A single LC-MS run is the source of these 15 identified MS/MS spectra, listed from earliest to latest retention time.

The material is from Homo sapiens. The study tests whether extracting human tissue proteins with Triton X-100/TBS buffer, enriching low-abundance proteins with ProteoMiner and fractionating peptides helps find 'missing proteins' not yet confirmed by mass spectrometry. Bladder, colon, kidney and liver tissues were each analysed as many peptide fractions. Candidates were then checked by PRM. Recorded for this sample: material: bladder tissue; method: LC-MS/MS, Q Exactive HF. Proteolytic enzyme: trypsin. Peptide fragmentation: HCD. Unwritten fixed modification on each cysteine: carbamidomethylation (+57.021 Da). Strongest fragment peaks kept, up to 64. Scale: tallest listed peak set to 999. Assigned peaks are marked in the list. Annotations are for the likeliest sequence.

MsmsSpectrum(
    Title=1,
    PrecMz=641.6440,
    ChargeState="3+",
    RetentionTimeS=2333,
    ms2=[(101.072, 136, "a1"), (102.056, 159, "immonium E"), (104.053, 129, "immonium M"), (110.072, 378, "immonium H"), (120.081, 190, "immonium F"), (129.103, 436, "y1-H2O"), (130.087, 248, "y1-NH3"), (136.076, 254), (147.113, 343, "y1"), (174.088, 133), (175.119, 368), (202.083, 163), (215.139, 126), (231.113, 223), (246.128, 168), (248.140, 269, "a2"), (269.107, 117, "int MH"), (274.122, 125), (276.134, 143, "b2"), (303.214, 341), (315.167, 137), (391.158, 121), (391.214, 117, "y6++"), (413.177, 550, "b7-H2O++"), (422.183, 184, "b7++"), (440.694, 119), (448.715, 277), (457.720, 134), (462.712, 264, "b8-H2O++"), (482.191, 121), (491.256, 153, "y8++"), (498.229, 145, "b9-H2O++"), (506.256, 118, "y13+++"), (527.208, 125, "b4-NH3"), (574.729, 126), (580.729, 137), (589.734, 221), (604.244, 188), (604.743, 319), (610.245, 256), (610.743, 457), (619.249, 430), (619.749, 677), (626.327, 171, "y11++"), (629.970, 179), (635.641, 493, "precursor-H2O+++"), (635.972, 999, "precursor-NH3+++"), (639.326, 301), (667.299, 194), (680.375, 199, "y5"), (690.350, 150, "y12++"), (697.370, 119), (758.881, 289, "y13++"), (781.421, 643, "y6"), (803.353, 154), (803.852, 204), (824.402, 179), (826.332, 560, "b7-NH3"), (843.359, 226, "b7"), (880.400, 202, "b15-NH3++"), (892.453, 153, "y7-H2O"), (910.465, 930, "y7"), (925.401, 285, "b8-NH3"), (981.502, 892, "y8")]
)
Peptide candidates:
1. QFMHQGNVAETTRFEK (confidence 99%)
Error: -0.2 ppm
From protein: Coiled-coil and C2 domain-containing protein 1B (CC2D1B, Q5T0F9)
Location: 640-655

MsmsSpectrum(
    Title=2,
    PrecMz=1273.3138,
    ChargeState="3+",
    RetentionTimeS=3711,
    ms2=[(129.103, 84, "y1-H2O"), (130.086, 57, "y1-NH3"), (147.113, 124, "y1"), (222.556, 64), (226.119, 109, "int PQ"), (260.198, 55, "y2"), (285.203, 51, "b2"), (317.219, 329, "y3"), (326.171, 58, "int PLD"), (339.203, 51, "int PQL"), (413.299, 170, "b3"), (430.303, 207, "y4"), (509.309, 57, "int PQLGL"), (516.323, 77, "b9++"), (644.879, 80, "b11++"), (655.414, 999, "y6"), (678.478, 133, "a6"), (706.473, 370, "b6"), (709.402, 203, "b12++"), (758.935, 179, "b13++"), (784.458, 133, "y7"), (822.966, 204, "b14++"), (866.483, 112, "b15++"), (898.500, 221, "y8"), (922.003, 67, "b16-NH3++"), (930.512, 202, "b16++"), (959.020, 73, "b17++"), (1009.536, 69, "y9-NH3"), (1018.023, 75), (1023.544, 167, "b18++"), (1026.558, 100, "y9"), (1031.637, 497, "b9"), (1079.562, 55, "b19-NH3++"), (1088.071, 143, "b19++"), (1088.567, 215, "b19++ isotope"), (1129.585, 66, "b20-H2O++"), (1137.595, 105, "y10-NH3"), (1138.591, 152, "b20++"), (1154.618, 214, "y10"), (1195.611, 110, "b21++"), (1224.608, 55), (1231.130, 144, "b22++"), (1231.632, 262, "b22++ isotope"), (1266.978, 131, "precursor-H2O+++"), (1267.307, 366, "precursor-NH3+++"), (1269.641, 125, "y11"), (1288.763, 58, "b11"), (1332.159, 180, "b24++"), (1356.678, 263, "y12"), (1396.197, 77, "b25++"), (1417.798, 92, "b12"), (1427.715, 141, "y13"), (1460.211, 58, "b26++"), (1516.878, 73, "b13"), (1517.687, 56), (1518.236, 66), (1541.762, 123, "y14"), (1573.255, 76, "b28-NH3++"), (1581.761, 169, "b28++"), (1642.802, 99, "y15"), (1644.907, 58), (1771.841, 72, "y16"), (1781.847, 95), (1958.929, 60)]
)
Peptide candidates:
1. KRKPPVPLDWAEVQSQGEETNASDQQNEPQLGLK as its M+1 isotope (confidence 90%)
From protein: SUMO-activating enzyme subunit 2 (UBA2, Q9UBT2)
Location: 275-308

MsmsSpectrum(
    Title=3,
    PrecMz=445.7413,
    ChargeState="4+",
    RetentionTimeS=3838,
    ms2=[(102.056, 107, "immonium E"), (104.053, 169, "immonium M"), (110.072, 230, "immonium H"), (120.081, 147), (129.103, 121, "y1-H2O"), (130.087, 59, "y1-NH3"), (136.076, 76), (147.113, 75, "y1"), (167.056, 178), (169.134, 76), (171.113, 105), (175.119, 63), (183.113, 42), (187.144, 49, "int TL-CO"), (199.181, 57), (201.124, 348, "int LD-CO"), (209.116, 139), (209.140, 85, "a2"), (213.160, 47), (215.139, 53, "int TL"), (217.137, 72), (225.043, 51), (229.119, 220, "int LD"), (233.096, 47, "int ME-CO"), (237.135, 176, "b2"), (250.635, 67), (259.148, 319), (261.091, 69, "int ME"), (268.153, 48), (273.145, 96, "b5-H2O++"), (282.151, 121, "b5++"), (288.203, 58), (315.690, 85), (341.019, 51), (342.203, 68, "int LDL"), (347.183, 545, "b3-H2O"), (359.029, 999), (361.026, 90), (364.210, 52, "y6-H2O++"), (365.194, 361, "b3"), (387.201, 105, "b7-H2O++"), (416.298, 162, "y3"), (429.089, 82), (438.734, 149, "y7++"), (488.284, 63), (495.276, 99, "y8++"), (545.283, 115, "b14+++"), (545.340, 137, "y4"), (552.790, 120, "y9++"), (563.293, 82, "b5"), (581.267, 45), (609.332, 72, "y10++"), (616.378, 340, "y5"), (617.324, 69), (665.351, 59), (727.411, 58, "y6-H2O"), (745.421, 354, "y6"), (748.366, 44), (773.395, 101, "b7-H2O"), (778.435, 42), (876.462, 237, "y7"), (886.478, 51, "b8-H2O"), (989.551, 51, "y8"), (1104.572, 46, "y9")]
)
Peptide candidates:
1. HVQPTLDLMEAELRK (confidence 99%)
Error: +0.7 ppm
From protein: Chondroitin sulfate proteoglycan 4 (CSPG4, Q6UVK1)
Location: 451-465

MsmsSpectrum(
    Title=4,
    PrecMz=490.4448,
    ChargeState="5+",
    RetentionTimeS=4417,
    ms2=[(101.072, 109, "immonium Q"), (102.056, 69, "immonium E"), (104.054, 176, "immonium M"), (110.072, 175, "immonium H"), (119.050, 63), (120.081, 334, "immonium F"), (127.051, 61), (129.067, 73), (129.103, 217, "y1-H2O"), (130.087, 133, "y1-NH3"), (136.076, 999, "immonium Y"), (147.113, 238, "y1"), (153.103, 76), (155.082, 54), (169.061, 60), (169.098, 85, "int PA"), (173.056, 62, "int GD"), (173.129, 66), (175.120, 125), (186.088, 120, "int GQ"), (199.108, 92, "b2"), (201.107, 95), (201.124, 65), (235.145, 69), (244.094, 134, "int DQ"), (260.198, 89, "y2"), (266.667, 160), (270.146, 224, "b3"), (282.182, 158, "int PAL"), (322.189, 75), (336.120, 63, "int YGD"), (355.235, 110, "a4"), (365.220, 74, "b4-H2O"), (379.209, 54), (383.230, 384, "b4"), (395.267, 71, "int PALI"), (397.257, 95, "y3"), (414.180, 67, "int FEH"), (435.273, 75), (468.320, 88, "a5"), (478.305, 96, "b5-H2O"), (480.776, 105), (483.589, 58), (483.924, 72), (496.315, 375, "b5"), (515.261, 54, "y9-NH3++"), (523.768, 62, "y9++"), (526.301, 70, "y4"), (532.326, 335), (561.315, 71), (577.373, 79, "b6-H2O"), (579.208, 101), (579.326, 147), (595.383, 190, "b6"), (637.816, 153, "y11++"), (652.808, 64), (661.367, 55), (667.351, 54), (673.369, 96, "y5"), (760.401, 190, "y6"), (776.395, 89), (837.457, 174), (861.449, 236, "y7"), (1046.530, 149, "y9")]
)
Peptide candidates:
1. TPALIVYGDQDPMGQTSFEHLK as its M+1 isotope (confidence 90%)
From protein: Putative protein-lysine deacylase ABHD14B (ABHD14B, Q96IU4)
Location: 152-173

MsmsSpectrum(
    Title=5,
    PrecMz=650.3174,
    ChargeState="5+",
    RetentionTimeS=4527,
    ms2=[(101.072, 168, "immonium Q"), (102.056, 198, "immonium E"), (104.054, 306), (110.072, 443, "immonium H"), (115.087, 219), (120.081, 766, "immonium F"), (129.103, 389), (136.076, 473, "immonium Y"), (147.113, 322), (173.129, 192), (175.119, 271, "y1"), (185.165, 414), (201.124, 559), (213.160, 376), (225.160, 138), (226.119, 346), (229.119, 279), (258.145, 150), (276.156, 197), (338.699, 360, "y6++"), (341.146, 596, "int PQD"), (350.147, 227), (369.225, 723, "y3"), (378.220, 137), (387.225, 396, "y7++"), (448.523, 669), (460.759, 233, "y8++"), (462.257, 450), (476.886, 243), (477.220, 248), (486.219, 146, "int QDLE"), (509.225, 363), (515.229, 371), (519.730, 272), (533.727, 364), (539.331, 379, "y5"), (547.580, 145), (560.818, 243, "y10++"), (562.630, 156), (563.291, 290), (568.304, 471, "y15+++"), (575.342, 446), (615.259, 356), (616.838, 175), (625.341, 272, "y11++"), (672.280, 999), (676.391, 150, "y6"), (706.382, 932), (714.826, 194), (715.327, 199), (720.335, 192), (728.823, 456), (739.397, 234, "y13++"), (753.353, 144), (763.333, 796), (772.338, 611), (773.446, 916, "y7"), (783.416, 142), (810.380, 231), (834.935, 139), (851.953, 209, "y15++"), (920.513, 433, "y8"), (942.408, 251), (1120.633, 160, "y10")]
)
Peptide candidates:
1. (ac)-HGDQHEGQHYNISPQDLETVFPHGLPPR (confidence 90%)
Error: +8.5 ppm
From protein: Small ribosomal subunit protein mS29 (DAP3, P51398)
Location: 59-86

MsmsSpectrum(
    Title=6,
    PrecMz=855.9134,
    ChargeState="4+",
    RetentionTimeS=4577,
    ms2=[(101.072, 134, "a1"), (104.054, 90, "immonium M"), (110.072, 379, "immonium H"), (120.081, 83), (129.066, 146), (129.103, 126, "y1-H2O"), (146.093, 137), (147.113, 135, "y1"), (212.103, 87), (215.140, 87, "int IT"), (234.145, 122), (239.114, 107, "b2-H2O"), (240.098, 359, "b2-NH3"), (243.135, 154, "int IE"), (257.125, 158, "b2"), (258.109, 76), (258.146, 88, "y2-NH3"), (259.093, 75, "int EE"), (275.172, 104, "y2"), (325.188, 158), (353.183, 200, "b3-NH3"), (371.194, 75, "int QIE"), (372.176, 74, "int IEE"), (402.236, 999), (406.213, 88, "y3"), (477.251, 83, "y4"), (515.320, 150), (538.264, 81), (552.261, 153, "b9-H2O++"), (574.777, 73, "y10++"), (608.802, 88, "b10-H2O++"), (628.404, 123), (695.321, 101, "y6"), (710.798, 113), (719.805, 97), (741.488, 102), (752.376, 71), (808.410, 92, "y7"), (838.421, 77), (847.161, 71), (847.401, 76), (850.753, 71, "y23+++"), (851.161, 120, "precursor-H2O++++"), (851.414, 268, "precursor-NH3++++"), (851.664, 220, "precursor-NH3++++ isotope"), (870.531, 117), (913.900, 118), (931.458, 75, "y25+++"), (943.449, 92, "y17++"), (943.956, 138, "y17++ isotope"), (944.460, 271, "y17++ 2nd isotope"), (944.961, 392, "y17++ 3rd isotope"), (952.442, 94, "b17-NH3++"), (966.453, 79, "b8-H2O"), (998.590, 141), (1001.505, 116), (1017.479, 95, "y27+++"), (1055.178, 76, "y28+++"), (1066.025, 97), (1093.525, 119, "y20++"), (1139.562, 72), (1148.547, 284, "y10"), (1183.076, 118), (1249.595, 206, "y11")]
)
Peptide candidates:
1. QQIEELENHLATQANNSHITPQDLSMAMQK as its M+1 isotope (confidence 90%)
From protein: Nucleoporin p58/p45 (NUP58, Q9BVL2)
Location: 362-391
Apparently also in the isolation window: NGPGFHNDIDSNSTIQEILIPASK, charge 3, m/z 856.43; its peaks: 234.145 (y2), 402.236 (y4), 515.320 (y5), 628.404 (y6), 741.488 (y7), 870.531 (y8), 998.590 (y9)

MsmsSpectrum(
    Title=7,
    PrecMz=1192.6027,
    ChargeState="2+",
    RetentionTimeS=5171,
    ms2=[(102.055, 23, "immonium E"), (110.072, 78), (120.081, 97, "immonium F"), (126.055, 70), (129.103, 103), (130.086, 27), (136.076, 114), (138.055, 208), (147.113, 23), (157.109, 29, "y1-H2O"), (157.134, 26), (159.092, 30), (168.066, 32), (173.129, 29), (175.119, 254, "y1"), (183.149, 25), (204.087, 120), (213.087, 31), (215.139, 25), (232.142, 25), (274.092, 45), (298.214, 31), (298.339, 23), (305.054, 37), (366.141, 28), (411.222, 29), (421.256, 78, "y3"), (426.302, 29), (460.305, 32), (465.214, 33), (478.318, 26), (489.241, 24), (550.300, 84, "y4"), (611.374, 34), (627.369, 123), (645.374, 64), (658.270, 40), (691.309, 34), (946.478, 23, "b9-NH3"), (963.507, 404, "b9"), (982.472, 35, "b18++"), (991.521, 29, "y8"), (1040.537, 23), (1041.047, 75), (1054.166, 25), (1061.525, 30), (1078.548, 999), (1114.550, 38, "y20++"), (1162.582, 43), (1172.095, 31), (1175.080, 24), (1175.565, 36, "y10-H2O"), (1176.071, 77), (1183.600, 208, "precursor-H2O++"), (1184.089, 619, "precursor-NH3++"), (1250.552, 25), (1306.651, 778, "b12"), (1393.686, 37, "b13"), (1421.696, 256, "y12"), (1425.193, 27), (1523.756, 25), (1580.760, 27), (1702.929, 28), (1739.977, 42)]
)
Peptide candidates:
1. RGIGGIFFDDLDSPSKEEVFR (confidence 90%)
Error: +4.2 ppm
From protein: Oxygen-dependent coproporphyrinogen-III oxidase, mitochondrial (CPOX, P36551)
Location: 332-352

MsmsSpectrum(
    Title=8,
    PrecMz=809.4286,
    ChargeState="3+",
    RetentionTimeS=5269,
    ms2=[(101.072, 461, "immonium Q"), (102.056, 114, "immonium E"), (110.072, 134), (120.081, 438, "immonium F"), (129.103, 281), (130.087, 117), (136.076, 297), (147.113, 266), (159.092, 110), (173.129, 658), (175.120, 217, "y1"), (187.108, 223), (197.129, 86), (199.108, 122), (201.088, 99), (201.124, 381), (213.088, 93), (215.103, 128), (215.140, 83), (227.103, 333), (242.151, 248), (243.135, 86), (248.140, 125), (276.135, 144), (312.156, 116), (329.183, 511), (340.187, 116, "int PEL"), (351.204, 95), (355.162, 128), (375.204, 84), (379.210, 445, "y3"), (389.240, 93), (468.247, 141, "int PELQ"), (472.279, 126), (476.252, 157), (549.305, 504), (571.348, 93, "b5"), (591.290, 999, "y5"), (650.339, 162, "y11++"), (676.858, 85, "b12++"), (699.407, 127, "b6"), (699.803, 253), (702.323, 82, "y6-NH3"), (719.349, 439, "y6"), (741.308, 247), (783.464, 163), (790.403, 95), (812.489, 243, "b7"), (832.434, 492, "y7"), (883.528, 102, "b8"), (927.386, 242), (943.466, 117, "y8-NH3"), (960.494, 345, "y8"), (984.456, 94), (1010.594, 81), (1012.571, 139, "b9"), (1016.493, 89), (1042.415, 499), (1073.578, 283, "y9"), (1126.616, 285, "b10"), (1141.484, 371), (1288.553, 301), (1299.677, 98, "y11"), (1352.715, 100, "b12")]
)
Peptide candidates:
1. KESLLQIAENPELQLQPDGFR as its M+1 isotope (confidence 90%)
From protein: Kelch domain-containing protein 7A (KLHDC7A, Q5VTJ3)
Location: 363-383

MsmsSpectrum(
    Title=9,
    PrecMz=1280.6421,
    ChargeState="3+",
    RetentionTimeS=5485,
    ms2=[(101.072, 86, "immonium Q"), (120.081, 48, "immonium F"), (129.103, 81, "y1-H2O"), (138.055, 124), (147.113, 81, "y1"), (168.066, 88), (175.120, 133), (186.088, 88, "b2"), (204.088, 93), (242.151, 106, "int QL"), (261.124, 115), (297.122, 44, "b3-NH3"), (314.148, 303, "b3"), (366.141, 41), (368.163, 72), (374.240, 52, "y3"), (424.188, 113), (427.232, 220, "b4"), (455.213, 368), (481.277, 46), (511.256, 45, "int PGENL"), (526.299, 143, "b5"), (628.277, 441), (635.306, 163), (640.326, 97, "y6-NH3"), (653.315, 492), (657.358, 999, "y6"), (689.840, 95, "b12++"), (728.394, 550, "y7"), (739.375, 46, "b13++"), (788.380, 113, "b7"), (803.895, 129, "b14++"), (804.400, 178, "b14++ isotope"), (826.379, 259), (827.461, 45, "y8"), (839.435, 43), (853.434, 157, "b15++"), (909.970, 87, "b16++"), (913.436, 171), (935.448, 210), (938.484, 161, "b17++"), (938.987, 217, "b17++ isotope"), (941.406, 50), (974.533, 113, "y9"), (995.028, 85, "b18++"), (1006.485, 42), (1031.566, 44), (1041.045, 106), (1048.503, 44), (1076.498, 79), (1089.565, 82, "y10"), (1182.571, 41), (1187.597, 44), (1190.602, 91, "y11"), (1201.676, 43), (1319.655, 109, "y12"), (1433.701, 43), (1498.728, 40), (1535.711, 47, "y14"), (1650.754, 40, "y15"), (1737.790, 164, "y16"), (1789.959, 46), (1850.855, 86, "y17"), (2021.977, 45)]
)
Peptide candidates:
1. GQQLVMMPNKHNVEVLGILSDDTETDFVAPGENLK as its M+1 isotope (confidence 90%)
From protein: Eukaryotic peptide chain release factor GTP-binding subunit ERF3B (GSPT2, Q8IYD1)
Location: 458-492

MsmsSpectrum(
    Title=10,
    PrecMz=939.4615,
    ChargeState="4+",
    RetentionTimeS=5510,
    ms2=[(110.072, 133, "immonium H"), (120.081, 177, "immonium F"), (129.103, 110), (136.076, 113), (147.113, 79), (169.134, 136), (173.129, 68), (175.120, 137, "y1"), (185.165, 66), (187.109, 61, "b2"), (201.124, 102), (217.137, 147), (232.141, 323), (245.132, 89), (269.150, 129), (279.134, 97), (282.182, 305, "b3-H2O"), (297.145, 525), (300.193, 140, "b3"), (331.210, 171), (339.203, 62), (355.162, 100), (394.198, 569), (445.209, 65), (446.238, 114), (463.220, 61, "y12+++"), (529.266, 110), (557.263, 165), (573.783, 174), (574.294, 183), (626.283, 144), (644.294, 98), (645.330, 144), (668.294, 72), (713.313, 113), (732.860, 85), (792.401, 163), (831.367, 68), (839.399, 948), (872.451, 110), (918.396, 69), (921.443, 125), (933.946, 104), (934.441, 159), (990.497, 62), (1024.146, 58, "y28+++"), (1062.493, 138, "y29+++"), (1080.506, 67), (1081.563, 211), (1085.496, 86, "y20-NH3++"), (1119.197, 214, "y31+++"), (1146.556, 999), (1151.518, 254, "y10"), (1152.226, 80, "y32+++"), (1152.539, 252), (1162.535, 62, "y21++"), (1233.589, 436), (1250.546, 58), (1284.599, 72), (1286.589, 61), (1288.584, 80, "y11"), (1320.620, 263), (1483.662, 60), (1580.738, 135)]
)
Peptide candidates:
1. VSIVGLDDSGFLQVHQEGGEVVTVHPDGNSFDMLR as its M+1 isotope (confidence 90%)
From protein: Biotin--protein ligase (HLCS, P50747)
Location: 684-718

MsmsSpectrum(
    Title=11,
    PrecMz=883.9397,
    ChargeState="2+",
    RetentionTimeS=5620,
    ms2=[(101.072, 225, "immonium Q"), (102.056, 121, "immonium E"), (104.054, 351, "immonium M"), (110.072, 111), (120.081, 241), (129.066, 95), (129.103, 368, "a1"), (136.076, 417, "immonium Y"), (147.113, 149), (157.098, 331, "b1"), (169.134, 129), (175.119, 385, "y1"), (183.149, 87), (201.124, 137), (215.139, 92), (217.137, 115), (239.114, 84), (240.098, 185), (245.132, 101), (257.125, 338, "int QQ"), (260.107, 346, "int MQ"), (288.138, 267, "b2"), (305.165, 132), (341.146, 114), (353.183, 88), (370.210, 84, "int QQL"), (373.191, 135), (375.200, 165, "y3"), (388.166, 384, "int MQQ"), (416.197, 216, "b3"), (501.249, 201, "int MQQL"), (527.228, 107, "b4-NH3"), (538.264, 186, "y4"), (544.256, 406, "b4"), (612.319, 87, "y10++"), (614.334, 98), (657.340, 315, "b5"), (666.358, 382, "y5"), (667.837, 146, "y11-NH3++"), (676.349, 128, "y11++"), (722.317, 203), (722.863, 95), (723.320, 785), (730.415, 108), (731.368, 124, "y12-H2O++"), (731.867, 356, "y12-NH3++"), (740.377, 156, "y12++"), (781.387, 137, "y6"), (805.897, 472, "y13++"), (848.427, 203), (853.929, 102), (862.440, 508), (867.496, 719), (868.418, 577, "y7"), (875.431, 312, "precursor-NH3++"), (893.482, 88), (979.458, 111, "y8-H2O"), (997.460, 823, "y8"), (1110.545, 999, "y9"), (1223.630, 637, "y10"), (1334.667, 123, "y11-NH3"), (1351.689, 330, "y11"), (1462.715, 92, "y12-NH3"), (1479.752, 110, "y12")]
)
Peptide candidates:
1. (carb)-LMQQLLESDKYAER (confidence 99%)
Error: -1.2 ppm
From protein: Stalled ribosome sensor GCN1 (GCN1, Q92616)
Location: 1381-1394

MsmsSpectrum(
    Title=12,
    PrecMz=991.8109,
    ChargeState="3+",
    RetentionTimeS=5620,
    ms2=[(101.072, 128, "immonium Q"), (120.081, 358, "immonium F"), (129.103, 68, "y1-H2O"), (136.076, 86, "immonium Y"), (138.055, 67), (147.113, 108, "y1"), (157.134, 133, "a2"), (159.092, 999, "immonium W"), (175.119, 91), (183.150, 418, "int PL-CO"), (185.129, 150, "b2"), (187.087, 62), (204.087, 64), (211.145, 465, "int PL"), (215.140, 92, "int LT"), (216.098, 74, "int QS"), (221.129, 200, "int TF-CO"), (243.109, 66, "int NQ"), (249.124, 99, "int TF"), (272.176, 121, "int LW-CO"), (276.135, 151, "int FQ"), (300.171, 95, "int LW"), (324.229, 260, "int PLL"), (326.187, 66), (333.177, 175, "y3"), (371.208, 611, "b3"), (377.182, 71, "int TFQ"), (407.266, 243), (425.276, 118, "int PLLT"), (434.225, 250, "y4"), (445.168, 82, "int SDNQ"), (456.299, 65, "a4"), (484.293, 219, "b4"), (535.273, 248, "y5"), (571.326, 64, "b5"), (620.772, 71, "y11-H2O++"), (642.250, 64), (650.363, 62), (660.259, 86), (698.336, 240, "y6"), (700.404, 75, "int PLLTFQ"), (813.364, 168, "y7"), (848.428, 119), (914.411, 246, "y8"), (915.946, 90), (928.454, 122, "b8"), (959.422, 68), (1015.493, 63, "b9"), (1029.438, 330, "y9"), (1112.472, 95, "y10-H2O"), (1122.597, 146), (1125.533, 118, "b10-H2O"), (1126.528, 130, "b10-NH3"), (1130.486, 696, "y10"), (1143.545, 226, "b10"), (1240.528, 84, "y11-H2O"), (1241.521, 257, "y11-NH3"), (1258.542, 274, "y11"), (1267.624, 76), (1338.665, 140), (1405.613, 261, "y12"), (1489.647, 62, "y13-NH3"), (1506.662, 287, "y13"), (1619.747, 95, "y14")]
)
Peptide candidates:
1. ALWLSDNQSQPLLTFQTDTDYTTGEK as its M+1 isotope (confidence 90%)
From protein: Leucine-rich repeat-containing protein 1 (LRRC1, Q9BTT6)
Location: 384-409

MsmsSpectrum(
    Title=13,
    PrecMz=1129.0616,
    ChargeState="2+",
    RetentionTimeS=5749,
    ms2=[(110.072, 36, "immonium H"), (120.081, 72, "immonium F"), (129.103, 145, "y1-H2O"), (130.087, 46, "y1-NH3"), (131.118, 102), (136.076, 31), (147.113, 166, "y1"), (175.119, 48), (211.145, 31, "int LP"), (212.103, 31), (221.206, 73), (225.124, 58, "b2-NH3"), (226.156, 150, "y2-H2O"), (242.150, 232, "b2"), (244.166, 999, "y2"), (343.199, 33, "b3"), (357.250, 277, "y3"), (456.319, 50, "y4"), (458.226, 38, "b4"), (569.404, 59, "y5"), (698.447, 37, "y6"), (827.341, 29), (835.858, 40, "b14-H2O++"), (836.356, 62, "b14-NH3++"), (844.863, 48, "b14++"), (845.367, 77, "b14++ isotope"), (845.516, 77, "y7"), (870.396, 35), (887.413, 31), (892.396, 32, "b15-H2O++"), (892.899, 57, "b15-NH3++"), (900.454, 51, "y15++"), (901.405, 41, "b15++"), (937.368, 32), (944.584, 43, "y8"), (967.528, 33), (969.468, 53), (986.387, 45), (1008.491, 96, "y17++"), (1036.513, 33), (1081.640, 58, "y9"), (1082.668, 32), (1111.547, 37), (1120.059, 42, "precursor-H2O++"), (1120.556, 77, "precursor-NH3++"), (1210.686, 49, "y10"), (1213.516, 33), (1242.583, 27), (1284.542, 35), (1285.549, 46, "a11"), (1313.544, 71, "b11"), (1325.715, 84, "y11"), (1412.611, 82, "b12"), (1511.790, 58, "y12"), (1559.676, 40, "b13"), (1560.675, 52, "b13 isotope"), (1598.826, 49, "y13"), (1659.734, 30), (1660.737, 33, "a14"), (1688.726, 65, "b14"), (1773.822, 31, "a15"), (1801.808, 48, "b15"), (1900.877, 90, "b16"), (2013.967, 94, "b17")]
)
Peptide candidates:
1. LQTDSNSWDEHVFELVLPK (confidence 99%)
Error: +1.1 ppm
From protein: Dual E2 ubiquitin-conjugating enzyme/E3 ubiquitin-protein ligase BIRC6 (BIRC6, Q9NR09)
Location: 1079-1097

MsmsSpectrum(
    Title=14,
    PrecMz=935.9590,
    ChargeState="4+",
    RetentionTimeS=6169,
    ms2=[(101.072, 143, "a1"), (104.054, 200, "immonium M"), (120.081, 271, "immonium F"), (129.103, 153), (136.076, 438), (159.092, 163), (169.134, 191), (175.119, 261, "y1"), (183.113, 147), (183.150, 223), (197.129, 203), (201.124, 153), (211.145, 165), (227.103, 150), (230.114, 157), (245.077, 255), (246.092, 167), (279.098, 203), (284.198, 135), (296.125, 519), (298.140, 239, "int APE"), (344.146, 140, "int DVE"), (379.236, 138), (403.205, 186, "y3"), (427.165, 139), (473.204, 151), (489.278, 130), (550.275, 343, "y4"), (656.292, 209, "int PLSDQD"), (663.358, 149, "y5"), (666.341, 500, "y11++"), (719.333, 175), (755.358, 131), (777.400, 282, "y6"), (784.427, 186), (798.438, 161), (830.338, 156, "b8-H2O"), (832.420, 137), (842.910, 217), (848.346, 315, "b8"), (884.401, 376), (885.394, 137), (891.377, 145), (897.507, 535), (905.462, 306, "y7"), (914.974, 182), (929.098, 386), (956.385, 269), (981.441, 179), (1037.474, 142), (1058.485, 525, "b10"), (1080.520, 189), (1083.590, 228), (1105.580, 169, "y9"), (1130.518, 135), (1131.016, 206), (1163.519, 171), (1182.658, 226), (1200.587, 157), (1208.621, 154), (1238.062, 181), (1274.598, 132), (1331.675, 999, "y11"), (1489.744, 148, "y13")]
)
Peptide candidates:
1. QMLESSGDPLPLSDQDVEPVLSAPESLQNLFNNR as its M+1 isotope (confidence 90%)
From protein: Protein virilizer homolog (VIRMA, Q69YN4)
Location: 1482-1515

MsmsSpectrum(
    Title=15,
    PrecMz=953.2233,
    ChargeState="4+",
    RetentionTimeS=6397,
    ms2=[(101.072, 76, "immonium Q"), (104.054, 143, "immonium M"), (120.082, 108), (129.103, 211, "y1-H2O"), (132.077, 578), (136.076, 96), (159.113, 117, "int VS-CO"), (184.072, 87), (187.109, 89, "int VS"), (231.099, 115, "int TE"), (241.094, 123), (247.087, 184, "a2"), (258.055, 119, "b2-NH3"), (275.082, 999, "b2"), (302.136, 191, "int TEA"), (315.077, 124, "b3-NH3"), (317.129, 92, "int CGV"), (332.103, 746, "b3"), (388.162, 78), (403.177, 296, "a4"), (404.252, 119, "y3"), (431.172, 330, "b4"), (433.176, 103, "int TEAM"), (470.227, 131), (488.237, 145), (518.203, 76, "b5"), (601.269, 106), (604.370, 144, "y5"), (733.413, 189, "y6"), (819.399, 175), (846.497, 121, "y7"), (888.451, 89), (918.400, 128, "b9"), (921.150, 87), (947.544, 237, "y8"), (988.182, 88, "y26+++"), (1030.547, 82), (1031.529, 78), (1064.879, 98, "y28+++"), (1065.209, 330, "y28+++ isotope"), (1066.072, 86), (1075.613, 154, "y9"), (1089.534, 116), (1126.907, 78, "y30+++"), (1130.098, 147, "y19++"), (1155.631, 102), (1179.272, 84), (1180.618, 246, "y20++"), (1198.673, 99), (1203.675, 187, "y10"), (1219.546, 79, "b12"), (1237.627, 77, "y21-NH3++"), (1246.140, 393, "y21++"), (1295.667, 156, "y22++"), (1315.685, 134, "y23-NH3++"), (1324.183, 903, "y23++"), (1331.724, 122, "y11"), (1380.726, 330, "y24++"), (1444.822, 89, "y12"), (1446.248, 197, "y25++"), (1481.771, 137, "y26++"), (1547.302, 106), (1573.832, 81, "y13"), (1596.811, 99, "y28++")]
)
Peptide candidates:
1. NCGVSVTEAMLGVMTEADKEIELQQQTIESLKEK as its M+1 isotope (confidence 90%)
From protein: KN motif and ankyrin repeat domain-containing protein 1 (KANK1, Q14678)
Location: 435-468